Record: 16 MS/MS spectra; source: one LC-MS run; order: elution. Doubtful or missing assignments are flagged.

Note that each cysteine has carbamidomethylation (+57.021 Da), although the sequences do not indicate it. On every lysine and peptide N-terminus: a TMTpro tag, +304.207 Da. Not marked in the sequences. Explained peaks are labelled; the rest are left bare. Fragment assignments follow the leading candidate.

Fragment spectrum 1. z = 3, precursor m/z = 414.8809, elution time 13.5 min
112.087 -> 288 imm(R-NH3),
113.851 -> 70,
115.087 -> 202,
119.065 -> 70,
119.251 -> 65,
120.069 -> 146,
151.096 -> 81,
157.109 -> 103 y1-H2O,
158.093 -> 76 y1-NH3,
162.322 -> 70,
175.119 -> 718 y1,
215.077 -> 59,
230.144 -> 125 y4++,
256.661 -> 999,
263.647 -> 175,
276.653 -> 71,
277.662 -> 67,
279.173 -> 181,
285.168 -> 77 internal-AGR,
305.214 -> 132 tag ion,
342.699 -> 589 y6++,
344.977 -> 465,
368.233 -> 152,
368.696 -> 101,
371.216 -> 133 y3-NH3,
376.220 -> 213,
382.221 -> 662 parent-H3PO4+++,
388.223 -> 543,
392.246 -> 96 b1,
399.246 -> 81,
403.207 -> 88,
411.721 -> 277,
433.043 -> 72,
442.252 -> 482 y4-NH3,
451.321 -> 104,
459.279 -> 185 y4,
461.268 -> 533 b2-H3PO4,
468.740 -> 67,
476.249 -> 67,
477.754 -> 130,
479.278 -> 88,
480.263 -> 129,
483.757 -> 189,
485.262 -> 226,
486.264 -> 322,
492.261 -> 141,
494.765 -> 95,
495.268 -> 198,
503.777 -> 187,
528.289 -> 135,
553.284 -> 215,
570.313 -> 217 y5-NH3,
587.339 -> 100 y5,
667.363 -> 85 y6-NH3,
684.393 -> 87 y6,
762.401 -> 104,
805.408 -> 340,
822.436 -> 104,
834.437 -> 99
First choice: SS[+79.9663]PQAGRR
P(correct): 98%

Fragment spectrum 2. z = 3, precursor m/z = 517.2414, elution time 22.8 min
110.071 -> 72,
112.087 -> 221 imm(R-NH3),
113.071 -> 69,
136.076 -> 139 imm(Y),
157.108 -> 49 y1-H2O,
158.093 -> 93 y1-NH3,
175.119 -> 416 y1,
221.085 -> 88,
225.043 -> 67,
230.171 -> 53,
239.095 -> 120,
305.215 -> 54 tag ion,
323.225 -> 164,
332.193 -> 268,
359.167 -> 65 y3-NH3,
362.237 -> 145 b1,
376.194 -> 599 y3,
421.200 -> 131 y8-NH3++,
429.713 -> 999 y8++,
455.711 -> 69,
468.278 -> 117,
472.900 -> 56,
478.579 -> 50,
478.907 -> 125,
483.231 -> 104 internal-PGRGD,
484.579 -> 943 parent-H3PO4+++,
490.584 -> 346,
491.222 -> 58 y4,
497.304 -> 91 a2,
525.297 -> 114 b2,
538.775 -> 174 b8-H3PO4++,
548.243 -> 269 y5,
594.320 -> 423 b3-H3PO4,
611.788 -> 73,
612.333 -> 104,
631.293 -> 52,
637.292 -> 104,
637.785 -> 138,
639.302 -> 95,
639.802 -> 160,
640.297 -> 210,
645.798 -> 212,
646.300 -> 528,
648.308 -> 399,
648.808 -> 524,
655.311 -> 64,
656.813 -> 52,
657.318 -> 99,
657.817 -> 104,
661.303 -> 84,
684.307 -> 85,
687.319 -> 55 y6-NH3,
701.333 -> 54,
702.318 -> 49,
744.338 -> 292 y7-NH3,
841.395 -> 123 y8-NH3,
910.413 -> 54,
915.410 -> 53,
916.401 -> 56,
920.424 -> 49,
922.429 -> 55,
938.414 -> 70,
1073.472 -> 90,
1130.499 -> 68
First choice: GYS[+79.9663]PGRGDSNR
P(correct): 99%

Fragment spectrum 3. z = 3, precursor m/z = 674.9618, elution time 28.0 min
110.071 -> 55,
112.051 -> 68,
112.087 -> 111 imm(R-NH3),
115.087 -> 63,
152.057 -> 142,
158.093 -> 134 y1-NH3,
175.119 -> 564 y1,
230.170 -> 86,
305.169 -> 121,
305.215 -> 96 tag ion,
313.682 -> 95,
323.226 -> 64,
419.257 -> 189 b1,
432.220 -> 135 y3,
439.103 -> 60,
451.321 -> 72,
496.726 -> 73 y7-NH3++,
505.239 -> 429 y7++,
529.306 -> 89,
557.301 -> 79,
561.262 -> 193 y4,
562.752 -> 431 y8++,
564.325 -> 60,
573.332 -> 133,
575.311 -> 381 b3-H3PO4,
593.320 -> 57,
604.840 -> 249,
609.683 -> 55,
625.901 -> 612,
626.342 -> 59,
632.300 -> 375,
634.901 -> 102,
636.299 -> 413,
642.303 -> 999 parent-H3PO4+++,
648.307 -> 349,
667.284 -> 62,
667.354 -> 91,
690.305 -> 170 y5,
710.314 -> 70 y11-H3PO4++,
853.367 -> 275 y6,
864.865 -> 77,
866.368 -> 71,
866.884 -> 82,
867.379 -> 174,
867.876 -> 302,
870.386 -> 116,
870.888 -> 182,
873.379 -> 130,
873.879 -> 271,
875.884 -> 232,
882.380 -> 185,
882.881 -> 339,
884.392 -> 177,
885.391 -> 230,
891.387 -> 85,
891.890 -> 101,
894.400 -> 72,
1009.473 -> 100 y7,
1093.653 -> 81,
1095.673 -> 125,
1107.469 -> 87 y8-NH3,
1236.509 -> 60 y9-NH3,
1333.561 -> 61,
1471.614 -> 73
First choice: NSS[+79.9663]PEDRYEEQER
P(correct): 85%
Competing matches: NS[+79.9663]SPEDRYEEQER, probability 15%

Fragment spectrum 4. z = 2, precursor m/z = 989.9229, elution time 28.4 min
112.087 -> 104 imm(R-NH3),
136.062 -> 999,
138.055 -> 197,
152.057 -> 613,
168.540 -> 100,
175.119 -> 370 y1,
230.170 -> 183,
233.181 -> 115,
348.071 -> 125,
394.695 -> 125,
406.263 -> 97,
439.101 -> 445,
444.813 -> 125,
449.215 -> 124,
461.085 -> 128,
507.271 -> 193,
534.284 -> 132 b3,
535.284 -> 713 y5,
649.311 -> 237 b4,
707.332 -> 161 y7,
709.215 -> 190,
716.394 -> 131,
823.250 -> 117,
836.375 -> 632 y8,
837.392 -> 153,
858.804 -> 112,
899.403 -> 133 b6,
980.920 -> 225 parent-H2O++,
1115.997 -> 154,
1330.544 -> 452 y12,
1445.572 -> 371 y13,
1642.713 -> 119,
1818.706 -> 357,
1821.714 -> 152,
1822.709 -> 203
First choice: GGDDYSEDEGDSSVSR
P(correct): 90%

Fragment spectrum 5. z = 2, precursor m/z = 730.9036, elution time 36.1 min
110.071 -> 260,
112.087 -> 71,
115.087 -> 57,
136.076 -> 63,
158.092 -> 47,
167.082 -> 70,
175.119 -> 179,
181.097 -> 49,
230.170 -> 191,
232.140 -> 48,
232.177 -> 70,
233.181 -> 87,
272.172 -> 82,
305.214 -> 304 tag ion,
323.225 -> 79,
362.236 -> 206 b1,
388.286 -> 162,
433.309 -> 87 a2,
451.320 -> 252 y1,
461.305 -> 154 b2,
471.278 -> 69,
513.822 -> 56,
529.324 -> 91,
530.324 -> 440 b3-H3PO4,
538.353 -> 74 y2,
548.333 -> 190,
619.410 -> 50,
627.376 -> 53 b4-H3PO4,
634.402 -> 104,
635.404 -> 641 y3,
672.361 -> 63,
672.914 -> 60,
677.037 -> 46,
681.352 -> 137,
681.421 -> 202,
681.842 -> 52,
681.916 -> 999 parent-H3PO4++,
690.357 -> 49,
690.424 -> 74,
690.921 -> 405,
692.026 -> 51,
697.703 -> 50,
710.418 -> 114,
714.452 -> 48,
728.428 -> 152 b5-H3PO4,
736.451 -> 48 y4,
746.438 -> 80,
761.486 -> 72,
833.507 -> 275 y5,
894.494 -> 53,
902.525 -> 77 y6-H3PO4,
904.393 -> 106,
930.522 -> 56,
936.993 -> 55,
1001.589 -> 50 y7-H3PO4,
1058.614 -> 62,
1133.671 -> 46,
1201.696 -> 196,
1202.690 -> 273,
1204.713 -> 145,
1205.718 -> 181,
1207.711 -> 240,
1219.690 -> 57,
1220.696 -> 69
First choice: GVS[+79.9663]PTPSK
P(correct): 98%

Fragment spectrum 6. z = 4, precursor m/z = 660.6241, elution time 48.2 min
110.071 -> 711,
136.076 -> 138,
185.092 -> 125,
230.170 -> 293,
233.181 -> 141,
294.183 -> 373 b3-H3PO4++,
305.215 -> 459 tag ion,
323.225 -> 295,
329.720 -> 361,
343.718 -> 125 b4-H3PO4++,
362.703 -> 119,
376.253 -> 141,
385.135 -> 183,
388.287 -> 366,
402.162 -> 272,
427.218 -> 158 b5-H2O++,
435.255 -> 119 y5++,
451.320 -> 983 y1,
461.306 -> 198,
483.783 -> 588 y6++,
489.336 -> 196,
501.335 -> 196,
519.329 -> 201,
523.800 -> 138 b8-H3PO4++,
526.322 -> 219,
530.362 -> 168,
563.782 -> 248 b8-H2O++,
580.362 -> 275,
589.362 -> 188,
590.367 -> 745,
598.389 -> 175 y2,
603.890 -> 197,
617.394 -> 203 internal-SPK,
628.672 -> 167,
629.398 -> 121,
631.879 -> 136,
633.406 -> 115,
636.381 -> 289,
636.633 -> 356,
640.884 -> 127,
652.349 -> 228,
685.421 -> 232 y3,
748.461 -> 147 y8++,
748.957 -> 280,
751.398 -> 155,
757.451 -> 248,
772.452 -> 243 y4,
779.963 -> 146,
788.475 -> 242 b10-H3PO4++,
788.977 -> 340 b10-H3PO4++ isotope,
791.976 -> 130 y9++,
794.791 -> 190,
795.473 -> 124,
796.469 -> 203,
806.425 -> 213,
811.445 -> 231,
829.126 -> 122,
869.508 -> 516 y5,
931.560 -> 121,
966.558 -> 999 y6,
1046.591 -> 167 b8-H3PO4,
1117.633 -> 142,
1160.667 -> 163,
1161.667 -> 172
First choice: RGS[+79.9663]VSSVSPKPPSSFK
P(correct): 98%

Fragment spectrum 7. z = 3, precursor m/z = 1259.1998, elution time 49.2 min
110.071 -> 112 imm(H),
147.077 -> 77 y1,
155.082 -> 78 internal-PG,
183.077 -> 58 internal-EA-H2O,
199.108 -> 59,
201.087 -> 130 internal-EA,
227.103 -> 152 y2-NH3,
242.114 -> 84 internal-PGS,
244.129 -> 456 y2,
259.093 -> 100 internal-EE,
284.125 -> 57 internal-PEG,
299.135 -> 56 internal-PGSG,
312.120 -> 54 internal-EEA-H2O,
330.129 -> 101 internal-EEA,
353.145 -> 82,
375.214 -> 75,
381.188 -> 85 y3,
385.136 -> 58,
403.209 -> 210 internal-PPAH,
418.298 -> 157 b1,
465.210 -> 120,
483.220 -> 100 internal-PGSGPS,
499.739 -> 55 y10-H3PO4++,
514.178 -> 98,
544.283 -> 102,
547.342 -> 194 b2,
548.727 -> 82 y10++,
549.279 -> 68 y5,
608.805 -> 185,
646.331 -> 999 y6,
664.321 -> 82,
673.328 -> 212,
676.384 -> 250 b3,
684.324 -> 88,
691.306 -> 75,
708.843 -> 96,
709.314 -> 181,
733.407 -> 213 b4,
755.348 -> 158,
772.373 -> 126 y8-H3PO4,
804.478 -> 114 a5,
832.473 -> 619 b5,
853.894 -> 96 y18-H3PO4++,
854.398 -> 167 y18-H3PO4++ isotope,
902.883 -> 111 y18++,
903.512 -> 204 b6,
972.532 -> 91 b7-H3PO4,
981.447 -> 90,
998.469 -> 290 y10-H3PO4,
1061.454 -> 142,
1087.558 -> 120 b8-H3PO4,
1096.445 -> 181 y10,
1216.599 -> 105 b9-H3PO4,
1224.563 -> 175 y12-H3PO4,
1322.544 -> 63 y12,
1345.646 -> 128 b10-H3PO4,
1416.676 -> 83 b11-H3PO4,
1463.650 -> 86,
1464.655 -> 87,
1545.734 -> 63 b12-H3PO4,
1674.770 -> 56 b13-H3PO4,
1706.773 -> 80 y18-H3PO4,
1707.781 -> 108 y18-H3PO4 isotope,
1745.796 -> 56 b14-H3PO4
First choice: LEEGVAS[+79.9663]DEEAEEAQPGSGPSPEPEGS[+79.9663]PPAHPQ
P(correct): 99%

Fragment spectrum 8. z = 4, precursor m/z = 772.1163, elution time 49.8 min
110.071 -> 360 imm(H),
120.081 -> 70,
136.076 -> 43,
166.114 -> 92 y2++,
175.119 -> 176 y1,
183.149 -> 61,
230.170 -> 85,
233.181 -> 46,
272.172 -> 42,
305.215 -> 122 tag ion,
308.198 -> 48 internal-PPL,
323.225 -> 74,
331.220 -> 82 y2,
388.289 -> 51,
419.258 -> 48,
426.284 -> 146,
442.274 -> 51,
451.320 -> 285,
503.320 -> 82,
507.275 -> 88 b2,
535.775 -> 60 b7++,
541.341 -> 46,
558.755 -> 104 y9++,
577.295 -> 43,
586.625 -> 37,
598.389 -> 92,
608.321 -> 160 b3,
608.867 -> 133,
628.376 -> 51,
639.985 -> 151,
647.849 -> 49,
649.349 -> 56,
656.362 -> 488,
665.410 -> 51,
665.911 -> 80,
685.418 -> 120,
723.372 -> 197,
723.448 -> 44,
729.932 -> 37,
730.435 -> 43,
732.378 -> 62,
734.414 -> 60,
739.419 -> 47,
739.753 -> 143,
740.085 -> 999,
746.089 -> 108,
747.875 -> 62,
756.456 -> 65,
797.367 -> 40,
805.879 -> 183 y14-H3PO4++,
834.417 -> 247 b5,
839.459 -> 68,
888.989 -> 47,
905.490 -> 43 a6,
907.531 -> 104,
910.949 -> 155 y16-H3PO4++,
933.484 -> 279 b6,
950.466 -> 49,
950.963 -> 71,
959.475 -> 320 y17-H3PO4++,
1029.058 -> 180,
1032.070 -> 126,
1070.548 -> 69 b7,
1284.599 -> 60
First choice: SDTPEVHPPLPISQS[+79.9663]PENESNDRR
P(correct): 65%
Competing matches: SDTPEVHPPLPIS[+79.9663]QSPENESNDRR, probability 20%

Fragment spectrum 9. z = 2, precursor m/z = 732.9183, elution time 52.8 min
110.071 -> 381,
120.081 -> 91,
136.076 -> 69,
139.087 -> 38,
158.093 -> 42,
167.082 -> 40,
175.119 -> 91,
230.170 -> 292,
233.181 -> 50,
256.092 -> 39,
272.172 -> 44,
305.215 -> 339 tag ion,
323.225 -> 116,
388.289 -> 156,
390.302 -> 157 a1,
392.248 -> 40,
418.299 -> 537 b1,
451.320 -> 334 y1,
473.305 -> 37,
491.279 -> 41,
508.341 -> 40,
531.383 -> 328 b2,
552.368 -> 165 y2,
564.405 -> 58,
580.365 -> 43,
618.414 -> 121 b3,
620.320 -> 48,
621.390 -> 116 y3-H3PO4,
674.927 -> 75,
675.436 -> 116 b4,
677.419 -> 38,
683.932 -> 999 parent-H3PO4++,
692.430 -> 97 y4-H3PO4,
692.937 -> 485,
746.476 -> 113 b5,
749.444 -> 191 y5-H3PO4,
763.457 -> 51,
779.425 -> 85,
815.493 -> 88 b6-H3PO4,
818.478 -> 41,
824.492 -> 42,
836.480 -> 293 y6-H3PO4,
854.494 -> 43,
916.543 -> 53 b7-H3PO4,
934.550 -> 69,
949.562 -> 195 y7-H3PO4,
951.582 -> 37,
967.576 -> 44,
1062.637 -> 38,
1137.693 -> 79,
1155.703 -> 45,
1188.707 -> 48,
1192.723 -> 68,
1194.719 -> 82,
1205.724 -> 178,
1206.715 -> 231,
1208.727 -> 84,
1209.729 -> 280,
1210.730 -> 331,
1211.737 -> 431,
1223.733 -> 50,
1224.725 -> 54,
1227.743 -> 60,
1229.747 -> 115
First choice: LLSGAS[+79.9663]TK
P(correct): 99%

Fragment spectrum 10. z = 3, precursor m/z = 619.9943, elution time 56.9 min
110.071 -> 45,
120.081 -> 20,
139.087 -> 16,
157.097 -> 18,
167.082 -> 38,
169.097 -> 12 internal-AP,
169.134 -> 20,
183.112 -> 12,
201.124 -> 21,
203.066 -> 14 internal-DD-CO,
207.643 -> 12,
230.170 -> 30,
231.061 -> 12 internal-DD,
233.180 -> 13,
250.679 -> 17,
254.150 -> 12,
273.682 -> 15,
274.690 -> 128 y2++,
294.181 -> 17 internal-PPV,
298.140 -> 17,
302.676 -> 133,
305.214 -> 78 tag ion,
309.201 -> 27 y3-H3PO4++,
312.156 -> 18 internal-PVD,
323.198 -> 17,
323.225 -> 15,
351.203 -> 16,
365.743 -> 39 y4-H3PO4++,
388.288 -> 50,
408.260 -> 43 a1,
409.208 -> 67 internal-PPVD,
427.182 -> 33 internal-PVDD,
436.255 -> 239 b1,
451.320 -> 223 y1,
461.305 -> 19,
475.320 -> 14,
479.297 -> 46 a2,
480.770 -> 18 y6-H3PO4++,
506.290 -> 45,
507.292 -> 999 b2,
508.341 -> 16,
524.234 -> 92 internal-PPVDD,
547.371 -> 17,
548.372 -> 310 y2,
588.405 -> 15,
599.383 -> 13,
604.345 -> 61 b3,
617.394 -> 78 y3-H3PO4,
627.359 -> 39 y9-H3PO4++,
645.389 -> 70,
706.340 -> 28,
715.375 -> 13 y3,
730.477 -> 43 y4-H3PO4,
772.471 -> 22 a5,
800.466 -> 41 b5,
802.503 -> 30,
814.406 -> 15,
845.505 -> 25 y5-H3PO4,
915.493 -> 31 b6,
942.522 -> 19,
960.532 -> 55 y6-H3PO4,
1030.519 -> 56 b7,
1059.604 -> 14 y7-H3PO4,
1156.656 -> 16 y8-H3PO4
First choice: MAPPVDDLS[+79.9663]PK
P(correct): 99%

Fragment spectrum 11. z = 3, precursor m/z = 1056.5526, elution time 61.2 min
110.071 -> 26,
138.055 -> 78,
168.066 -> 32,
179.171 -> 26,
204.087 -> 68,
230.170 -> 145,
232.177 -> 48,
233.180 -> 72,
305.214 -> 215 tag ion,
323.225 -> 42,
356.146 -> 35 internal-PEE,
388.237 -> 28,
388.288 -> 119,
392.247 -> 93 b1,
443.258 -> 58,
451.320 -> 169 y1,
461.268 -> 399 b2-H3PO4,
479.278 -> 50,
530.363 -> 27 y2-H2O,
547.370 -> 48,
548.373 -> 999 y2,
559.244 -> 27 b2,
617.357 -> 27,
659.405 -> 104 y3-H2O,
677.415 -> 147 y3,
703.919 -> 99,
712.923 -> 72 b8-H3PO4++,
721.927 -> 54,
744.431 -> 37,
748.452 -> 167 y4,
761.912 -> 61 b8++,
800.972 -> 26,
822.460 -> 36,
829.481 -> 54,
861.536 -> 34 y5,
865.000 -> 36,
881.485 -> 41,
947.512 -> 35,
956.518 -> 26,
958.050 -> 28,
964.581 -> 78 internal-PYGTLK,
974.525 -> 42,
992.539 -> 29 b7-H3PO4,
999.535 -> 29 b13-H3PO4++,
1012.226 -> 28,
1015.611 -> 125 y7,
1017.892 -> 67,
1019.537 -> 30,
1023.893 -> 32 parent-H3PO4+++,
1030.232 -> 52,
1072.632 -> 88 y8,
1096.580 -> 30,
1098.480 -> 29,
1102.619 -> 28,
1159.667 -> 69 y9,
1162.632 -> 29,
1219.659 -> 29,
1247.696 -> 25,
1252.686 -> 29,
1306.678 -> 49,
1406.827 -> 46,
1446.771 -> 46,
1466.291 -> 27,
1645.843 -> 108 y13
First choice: SS[+79.9663]PYGTLKPEEMSGPGLAEPK
P(correct): 70%
Competing matches: SSPYGT[+79.9663]LKPEEMSGPGLAEPK, probability 30%

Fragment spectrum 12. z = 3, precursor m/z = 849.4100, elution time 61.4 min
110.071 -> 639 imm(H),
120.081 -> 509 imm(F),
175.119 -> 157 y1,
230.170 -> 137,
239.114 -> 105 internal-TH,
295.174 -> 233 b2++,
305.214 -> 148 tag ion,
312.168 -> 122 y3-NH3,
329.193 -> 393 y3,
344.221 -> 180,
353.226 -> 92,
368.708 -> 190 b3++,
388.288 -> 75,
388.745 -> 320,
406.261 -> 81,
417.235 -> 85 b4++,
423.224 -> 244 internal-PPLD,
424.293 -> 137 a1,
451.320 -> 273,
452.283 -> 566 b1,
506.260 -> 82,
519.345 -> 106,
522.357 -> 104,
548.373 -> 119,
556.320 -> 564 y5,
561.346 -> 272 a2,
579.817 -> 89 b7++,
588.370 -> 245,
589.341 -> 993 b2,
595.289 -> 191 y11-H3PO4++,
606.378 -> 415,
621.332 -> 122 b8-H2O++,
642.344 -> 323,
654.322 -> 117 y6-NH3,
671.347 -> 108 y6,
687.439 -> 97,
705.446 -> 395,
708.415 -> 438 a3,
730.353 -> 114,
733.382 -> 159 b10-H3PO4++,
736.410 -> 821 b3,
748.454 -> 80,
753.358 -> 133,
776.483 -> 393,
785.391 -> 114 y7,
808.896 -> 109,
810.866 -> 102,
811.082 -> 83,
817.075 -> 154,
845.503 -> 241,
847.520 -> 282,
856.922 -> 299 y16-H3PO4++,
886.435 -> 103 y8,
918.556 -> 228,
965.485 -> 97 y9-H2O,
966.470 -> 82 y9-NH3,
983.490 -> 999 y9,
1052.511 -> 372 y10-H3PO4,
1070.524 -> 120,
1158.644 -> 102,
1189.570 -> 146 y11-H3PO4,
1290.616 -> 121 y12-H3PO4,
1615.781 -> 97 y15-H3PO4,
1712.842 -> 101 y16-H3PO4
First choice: FHFPPLDTHS[+79.9663]PTNDVQPGR
P(correct): 95%

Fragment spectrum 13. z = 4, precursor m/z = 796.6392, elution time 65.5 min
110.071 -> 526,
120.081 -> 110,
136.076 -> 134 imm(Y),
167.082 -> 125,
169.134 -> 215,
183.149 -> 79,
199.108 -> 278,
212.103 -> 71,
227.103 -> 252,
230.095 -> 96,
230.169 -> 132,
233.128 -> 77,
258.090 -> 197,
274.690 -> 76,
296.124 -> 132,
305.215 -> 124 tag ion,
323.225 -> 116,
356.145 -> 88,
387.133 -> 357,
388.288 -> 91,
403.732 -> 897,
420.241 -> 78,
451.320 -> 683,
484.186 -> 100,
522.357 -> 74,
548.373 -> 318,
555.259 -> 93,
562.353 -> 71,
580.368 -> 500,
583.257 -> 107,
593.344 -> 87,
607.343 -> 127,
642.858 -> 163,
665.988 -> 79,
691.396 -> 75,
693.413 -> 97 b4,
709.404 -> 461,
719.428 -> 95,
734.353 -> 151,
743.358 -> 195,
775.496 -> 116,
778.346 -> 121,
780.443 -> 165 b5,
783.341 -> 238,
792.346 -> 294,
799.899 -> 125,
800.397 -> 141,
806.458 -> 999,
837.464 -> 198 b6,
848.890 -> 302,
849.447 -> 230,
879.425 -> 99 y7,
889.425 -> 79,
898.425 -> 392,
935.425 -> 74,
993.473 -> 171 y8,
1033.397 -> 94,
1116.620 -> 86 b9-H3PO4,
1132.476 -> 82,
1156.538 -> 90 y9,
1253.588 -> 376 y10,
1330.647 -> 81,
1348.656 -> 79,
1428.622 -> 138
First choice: TSSISGPLS[+79.9663]PAYTGQVPYNYNQLEGR
P(correct): 70%
Competing matches: TSSISGPLSPAY[+79.9663]TGQVPYNYNQLEGR, probability 20%
Probable co-eluting peptide: DT[+79.9663]SSEEVNLSHIVPCEPVPEEK (4+, m/z 796.64): y1 451.320, y3 709.404, y4 806.458, b6 1033.397, b7 1132.476

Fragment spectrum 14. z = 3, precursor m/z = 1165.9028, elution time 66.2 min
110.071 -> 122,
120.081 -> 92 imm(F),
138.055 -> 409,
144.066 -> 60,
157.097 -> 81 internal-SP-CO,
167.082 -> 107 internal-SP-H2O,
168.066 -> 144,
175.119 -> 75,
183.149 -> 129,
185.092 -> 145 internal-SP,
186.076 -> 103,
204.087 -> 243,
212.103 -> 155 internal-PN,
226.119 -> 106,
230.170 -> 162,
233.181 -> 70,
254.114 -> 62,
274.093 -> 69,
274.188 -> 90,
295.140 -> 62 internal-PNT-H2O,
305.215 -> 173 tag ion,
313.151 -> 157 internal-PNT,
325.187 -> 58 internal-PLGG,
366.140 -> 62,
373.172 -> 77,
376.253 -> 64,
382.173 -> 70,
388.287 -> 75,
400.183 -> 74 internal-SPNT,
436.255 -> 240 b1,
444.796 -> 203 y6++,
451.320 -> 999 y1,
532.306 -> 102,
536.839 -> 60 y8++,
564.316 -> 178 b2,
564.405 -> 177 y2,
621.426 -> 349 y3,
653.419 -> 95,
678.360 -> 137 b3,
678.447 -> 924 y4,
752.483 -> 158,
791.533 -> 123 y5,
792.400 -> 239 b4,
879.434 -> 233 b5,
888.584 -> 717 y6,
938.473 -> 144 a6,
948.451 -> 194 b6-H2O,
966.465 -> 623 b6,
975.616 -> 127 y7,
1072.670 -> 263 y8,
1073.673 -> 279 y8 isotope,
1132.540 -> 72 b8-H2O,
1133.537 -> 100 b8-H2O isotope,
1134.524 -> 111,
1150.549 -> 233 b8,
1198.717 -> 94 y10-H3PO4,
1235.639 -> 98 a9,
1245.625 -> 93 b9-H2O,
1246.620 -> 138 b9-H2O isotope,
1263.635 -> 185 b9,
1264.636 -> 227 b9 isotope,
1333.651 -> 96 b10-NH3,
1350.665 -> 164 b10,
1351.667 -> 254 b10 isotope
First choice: MQNNSSPSISPNTSFTSDGS[+79.9663]PSPLGGIK
P(correct): 80%
Competing matches: MQNNSSPSISPNTSFTS[+79.9663]DGSPSPLGGIK, probability 5%; MQNNSSPSISPNTS[+79.9663]FTSDGSPSPLGGIK, probability 5%

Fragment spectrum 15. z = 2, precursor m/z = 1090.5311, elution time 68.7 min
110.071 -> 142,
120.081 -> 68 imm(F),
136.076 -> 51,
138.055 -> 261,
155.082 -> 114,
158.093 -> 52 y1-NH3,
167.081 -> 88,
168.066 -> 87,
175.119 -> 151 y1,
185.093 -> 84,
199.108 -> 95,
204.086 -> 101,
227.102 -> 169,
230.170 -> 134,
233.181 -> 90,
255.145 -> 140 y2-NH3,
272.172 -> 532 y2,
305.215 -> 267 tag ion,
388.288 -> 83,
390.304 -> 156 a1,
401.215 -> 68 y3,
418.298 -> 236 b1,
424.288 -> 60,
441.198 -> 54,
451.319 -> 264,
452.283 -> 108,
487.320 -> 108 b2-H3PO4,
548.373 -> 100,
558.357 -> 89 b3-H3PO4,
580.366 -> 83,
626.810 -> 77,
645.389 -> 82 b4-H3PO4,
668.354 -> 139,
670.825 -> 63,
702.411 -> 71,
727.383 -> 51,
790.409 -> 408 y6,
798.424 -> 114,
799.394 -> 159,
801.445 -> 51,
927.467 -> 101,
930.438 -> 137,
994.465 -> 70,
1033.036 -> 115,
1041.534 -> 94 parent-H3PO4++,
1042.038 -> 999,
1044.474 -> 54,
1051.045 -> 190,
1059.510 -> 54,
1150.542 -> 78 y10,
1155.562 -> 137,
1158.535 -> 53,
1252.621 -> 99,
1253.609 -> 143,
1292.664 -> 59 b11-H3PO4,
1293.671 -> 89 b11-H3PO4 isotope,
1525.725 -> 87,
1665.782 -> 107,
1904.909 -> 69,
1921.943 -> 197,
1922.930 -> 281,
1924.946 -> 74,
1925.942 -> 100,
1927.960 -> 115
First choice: LS[+79.9663]ASSSISSADLFEEPR
P(correct): 80%
Competing matches: LSAS[+79.9663]SSISSADLFEEPR, probability 10%

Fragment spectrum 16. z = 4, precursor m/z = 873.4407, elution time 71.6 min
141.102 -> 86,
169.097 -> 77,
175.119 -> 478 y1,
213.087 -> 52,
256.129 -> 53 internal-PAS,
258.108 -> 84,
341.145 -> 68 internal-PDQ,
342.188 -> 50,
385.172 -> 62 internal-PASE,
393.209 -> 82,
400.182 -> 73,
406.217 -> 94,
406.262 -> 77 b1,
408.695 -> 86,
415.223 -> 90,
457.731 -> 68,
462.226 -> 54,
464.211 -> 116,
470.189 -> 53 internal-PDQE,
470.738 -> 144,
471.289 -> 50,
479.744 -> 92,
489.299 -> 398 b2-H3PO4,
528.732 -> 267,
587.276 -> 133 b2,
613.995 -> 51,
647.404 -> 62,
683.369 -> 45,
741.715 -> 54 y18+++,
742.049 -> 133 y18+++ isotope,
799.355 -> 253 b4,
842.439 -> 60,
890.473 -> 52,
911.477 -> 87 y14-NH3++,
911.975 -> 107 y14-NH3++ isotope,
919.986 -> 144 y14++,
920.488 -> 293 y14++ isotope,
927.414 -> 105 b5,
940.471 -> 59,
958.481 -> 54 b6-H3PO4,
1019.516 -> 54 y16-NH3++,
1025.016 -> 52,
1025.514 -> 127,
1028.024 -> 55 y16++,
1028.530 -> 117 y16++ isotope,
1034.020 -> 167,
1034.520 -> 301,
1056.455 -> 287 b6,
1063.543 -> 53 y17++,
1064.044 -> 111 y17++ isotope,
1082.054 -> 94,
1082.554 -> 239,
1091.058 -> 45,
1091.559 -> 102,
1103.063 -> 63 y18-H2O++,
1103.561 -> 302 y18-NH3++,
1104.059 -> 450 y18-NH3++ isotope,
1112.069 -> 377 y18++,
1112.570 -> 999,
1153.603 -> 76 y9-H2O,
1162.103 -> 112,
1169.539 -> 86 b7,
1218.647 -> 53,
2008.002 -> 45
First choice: TT[+79.9663]PDQELVPASEPVWERPWSVEEIRR
P(correct): 90%

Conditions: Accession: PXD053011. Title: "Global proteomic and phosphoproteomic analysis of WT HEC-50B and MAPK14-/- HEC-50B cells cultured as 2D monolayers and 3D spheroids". This one is from Homo sapiens. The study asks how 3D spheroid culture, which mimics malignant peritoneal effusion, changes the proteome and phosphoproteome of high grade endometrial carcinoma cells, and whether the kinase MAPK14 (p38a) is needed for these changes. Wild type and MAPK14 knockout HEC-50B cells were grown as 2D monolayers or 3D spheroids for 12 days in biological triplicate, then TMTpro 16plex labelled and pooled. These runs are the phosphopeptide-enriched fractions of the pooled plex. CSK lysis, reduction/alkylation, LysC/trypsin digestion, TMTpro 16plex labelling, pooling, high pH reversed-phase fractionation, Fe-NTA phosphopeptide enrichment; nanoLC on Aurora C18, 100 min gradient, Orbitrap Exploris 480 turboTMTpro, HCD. Sample conditions: strain: HEC-50B; material: cells; time: 12 days culture; extract: phosphopeptides (Fe-NTA enrichment); mixed conditions: wild type and MAPK14 knockout, 2D monolayer and 3D spheroid; fraction: 1. Enzyme: trypsin. The peptide ions were fragmented by HCD; the mass spectrometer was Orbitrap Exploris 480.